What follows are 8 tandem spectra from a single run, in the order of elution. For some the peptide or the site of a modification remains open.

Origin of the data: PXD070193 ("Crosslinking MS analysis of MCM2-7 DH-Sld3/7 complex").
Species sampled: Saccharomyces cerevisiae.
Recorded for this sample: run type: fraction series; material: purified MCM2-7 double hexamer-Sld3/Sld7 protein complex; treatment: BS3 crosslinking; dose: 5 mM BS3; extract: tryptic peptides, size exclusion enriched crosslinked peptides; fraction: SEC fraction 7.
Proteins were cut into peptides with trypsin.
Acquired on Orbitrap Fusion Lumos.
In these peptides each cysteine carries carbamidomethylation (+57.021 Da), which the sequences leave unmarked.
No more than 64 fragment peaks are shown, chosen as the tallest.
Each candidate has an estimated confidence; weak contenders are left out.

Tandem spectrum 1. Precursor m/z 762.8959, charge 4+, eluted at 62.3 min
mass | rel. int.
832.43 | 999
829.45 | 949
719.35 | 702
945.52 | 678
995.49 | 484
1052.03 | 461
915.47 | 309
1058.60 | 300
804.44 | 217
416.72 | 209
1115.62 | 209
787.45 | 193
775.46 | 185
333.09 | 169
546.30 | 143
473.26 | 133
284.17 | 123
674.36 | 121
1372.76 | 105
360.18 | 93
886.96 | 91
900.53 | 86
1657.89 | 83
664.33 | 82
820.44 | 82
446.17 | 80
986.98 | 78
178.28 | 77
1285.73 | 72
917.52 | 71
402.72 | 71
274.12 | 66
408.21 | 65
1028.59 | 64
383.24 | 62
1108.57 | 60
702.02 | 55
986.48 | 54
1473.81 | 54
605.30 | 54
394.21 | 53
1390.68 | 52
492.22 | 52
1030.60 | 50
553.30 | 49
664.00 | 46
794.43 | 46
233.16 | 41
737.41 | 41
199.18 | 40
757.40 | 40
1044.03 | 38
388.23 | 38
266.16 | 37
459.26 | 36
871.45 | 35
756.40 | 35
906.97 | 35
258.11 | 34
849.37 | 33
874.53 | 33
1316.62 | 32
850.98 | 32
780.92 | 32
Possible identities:
- YRGDINILLCGDPSTSK(ac)SQILQYVHK at M+1 0.99
Chemical formula: C134H215N37O42S
Backbone bonds with an ion: 21 of 25
Protein match: DNA replication licensing factor MCM4 (MCM4, P30665)
Peak annotations: 284.17 y2, 383.24 y3, 546.30 y4, 674.36 y5, 787.45 y6, 900.53 y7, 1028.59 y8, 1115.62 y9, 1285.73 y10, 1372.76 y11, 1473.81 y12, 737.41 y12++, 780.92 y13++, 1657.89 y14, 829.45 y14++, 553.30 y14+++, 886.96 y15++, 915.47 y16++, 995.49 y17++, 664.00 y17+++, 1052.03 y18++, 1108.57 y19++, 492.22 b4, 605.30 b5, 719.35 b6, 360.18 b6++, 832.43 b7, 416.72 b7++, 945.52 b8, 473.26 b8++, 1058.60 b9, 1390.68 b12, 266.16 y2-H2O, 820.44 y14-H2O++, 906.97 y16-NH3++, 986.48 y17-H2O++, 986.98 y17-NH3++, 408.21 b7-NH3++, 804.44 a7, 917.52 a8, 1030.60 a9, 274.12 int. LC, 333.09 int. CGD, 446.17 int. LCGD, 664.33 y17+++ M+1

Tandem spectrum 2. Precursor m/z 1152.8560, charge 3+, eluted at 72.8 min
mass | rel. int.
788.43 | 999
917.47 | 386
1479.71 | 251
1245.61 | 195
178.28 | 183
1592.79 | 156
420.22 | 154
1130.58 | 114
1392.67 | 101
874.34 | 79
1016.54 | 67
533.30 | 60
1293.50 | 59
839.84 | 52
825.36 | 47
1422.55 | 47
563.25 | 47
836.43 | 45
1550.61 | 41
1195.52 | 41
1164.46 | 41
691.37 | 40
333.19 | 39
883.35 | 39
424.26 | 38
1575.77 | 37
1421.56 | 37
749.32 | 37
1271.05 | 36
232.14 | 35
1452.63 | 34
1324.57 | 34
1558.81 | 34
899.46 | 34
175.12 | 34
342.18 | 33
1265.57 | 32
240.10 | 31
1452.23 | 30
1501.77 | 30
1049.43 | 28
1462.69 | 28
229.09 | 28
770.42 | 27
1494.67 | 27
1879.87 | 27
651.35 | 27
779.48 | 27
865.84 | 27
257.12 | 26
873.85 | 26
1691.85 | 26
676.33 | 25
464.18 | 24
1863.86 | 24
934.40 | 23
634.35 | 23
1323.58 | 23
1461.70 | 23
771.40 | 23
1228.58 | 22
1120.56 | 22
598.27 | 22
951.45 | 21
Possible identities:
- LPNVSS(ph)AGQDDEQQ(deam)QSVISFDNVEPGTISTGR 0.50
- LPNVSS(ph)AGQDDEQ(deam)QQSVISFDNVEPGTISTGR 0.30
- LPNVS(ph)SAGQDDEQQQSVISFDNVEPGTISTGR at M+1 0.05
Peak annotations (best match): 175.12 y1, 232.14 y2, 333.19 y3, 420.22 y4, 533.30 y5, 634.35 y6, 691.37 y7, 788.43 y8, 917.47 y9, 1016.54 y10, 1130.58 y11, 1245.61 y12, 1392.67 y13, 1479.71 y14, 1592.79 y15, 1691.85 y16, 424.26 b4, 749.32 b7, 934.40 b9, 1049.43 b10, 1164.46 b11, 1293.50 b12, 1421.56 b13, 1550.61 b14, 770.42 y8-H2O, 771.40 y8-NH3, 899.46 y9-H2O, 1228.58 y12-NH3, 1461.70 y14-H2O, 1462.69 y14-NH3, 1575.77 y15-NH3, 651.35 b7-H3PO4, 836.43 b9-H3PO4, 951.45 b10-H3PO4, 1195.52 b12-H3PO4, 1323.58 b13-H3PO4, 1452.63 b14-H3PO4, 1879.87 b18-H3PO4, 257.12 int. AGQ, 464.18 int. SFDN

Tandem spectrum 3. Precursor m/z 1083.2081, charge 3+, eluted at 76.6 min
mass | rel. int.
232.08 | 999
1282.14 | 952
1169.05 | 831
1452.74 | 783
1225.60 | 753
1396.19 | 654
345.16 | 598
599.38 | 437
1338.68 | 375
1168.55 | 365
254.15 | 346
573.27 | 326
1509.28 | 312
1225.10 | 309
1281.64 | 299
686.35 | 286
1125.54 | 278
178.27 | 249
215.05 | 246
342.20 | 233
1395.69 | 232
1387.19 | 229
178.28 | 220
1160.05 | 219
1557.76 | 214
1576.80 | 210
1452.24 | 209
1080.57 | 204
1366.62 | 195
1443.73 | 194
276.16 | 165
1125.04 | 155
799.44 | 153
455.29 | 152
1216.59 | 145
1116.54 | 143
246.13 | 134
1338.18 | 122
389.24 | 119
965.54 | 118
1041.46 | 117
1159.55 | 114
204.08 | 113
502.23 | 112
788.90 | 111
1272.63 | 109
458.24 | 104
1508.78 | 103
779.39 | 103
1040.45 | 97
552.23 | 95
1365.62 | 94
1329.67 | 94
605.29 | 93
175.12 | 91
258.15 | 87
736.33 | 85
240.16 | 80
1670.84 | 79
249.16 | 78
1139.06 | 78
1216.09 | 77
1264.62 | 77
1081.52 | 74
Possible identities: not identified

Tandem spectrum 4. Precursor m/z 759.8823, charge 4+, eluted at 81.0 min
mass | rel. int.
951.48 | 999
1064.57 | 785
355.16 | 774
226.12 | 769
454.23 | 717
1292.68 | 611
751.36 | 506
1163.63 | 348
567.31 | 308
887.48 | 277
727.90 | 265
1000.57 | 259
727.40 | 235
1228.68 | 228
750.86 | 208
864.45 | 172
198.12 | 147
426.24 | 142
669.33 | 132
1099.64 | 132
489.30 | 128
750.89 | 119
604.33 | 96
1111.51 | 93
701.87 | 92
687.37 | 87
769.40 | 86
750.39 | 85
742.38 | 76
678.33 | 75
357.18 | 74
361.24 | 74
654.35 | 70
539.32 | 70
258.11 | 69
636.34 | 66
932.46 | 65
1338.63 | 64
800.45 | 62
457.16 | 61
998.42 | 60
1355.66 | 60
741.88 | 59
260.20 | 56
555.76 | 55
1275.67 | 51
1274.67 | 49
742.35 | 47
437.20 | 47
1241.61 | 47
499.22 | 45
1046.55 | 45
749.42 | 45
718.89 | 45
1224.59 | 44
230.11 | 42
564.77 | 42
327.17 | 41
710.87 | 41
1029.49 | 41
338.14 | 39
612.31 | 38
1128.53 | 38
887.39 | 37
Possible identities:
- QTEDLYHQLLNYPQEVISIM(ox)DQTIK at M+1 0.99
Chemical formula: C134H211N33O45S
Backbone bonds with an ion: 16 of 24
Protein match: DNA replication licensing factor MCM4 (MCM4, P30665)
Peak annotations: 260.20 y2, 361.24 y3, 489.30 y4, 604.33 y5, 751.36 y6, 864.45 y7, 951.48 y8, 1064.57 y9, 1163.63 y10, 1292.68 y11, 710.87 y12++, 230.11 b2, 887.39 b7, 1128.53 b9, 564.77 b9++, 1241.61 b10, 1355.66 b11, 678.33 b11++, 687.37 y6-CH4SO, 800.45 y7-CH4SO, 887.48 y8-CH4SO, 1000.57 y9-CH4SO, 1046.55 y9-H2O, 1099.64 y10-CH4SO, 1228.68 y11-CH4SO, 1274.67 y11-H2O, 701.87 y12-H2O++, 750.39 y13-H2O++, 750.89 y13-NH3++, 457.16 b4-NH3, 998.42 b8-NH3, 499.22 b8-H2O++, 1111.51 b9-NH3, 555.76 b9-H2O++, 1224.59 b10-NH3, 612.31 b10-H2O++, 1338.63 b11-NH3, 669.33 b11-H2O++, 750.86 b12-H2O++, 198.12 int. PQ-CO, 226.12 int. PQ, 258.11 int. QE, 355.16 int. PQE, 357.18 int. QEV, 454.23 int. PQEV, 567.31 int. PQEVI, 654.35 int. PQEVIS, 1275.67 y11-H2O M+1

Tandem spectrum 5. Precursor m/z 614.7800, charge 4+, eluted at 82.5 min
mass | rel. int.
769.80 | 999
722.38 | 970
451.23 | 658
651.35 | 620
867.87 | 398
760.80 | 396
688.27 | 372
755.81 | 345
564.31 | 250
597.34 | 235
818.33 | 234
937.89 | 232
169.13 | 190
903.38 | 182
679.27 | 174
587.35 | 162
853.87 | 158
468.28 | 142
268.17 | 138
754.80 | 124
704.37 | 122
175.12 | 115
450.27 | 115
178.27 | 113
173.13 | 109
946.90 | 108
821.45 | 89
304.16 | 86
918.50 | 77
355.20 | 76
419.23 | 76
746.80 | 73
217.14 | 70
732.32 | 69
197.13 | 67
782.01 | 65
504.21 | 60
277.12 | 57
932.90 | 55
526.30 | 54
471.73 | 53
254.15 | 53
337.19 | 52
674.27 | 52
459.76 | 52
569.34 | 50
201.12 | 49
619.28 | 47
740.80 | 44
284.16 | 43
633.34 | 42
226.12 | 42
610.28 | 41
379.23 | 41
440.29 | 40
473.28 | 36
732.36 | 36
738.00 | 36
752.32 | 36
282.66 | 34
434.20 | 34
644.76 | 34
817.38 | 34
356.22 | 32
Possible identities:
- LMQTEIFEEESYPVASLFER and a calcium ion in place of two protons (+37.947 Da), position not fixed by the fragments 0.40
Peak annotations: 175.12 y1, 304.16 y2, 451.23 y3, 226.12 y3++, 564.31 y4, 282.66 y4++, 651.35 y5, 722.38 y6, 821.45 y7, 918.50 y8, 459.76 y8++, 434.20 y3-NH3, 633.34 y5-H2O, 704.37 y6-H2O, 217.14 a2, 610.28 precursor-H2O++++, 268.17 int. PVA, 355.20 int. PVAS, 419.23 int. ASLF, 468.28 int. PVASL

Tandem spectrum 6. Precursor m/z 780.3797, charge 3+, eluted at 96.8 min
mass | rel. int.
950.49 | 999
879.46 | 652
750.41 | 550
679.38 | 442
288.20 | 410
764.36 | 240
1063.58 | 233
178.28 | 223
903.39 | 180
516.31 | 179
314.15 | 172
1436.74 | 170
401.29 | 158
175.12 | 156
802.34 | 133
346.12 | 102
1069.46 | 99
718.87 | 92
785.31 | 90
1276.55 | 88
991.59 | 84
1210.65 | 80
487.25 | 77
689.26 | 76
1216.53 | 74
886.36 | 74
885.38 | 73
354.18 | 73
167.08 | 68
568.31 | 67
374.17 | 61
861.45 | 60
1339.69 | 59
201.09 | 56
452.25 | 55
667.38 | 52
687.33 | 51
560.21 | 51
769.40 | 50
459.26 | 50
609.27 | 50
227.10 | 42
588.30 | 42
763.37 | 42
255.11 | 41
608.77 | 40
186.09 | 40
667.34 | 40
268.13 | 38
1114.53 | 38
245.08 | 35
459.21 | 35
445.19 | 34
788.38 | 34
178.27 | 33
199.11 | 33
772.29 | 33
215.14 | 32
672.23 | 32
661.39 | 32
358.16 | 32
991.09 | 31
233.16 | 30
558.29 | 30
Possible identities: unknown

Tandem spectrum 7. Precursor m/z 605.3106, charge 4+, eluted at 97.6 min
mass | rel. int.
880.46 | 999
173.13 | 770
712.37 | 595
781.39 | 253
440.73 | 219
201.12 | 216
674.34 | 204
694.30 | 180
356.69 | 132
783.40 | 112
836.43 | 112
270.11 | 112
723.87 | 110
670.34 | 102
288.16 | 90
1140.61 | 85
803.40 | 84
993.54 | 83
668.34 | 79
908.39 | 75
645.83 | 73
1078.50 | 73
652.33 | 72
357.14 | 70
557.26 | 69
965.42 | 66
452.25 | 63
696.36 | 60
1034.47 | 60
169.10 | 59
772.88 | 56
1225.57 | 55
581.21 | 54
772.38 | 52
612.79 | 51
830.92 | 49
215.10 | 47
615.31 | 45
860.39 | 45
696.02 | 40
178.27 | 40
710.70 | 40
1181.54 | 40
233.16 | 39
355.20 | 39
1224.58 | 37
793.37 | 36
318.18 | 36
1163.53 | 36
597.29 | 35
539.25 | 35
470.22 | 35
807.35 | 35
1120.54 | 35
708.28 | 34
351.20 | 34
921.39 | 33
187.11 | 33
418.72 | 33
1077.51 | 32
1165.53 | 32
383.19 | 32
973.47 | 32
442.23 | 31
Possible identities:
- SLSPGDIVDVTGIFLPAPYTGFK with an aluminium ion in place of three protons (+23.958 Da) (unlocalised) 0.90
Protein match: DNA replication licensing factor MCM7 (MCM7, P38132)
Peak annotations: 351.20 y3, 452.25 y4, 615.31 y5, 712.37 y6, 356.69 y6++, 783.40 y7, 880.46 y8, 440.73 y8++, 993.54 y9, 1140.61 y10, 201.12 b2, 288.16 b3, 442.23 b5, 557.26 b6, 670.34 b7, 908.39 b9, 1165.53 b12, 539.25 b6-H2O, 652.33 b7-H2O, 173.13 a2, 169.10 int. PA, 270.11 int. PGD, 318.18 int. GIF, 355.20 int. LSPG, 357.14 int. SPGD, 383.19 int. PGDI

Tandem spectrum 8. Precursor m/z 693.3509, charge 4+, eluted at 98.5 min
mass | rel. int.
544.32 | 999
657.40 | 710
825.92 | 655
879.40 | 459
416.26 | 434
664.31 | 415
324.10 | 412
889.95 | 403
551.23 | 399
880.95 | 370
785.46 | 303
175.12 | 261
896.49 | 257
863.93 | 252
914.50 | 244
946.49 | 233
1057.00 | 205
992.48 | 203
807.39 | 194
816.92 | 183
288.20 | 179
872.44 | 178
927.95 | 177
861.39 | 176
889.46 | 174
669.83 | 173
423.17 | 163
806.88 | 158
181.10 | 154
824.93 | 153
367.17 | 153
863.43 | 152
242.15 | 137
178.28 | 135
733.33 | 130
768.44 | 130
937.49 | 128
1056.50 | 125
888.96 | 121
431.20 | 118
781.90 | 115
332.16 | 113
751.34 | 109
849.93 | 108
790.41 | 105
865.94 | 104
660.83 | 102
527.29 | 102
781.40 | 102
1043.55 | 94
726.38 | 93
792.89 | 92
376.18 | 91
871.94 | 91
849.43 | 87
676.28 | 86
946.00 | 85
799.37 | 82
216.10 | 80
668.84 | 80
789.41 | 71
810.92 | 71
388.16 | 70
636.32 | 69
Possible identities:
- YCVQLSQIQAQISALEEQLQQIR and an aluminium ion in place of three protons (+23.958 Da), position not fixed by the fragments 0.90
Protein match: Keratin, type I cytoskeletal 10 (KRT10, P13645)
Peak annotations: 175.12 y1, 288.20 y2, 416.26 y3, 544.32 y4, 657.40 y5, 785.46 y6, 914.50 y7, 669.83 y11++, 726.38 y12++, 790.41 y13++, 825.92 y14++, 889.95 y15++, 946.49 y16++, 324.10 b2, 423.17 b3, 551.23 b4, 664.31 b5, 751.34 b6, 879.40 b7, 527.29 y4-NH3, 768.44 y6-NH3, 896.49 y7-H2O, 660.83 y11-H2O++, 781.40 y13-H2O++, 781.90 y13-NH3++, 816.92 y14-H2O++, 880.95 y15-H2O++, 937.49 y16-H2O++, 733.33 b6-H2O, 861.39 b7-H2O, 636.32 a5, 216.10 int. SQ, 242.15 int. QL, 388.16 int. CVQ